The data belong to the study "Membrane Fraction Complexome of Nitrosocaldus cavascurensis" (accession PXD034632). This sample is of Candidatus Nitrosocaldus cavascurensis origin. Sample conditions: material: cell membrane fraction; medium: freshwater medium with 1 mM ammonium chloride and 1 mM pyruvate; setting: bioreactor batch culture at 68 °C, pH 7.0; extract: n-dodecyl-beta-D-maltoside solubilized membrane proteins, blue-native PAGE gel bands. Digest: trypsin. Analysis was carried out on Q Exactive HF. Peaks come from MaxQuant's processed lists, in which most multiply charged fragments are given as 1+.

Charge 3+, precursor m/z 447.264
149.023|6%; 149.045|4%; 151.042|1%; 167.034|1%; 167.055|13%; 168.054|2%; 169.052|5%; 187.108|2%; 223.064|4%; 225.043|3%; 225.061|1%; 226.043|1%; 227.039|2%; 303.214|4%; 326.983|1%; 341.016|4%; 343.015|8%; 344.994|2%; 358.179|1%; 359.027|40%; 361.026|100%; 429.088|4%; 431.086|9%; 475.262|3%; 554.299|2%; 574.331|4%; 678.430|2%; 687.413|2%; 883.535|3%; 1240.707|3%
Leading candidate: VPM[+15.9949]LPVLVGDKR (0.90)
Mods: oxidation on M3 | Calculated monoisotopic mass: 1338.7693 Da | Matched intensity: 8% | Bonds covered: 7 of 11 | Species: Candidatus Nitrosocaldus | Measured neutral mass: 1338.770 Da
Fragment annotation:
* 574.331 = y5
* 303.214 = y2
* 475.262 = y4
* 1240.707 = y11
* 883.535 = y8
* 554.299 = b5
* 687.413 = y6